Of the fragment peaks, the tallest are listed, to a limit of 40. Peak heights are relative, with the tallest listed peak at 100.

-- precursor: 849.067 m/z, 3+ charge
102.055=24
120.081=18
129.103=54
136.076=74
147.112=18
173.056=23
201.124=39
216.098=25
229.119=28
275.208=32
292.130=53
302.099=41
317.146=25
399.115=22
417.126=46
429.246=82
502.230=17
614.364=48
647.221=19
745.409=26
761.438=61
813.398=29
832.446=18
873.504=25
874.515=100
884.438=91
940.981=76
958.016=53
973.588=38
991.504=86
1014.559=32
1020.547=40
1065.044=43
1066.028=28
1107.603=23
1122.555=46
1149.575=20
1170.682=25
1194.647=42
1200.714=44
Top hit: N(deam)GEDFTLAAWDWNRYAEMVKK
Reliability: 0.90
Calculated mass: 2544.1744 Da; Explained intensity: 44%; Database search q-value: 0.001; Source protein: Dipeptidyl carboxypeptidase (Celly_2846, F0RBL3); Residues: 352-372; Species: Cellulophaga lytica; Order not shown by the fragments: N1-G2, W10-V19
Marked peaks:
102.055  E immonium
120.081  F immonium
129.103  y1-H2O+
136.076  Y immonium
147.112  y1+
173.056  b2+
275.208  y2+
302.099  b3+
399.115  b4-H2O+
417.126  b4+
813.398  y12++
884.438  y14++
940.981  y15++
991.504  y16++
1065.044  y17++
1122.555  y18++

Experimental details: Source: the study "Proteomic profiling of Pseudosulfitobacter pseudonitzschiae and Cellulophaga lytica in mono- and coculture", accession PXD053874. Species in the dataset: Cellulophaga lytica and Pseudosulfitobacter pseudonitzschiae. Digested with trypsin. Instrument: Orbitrap Exploris 480, HCD.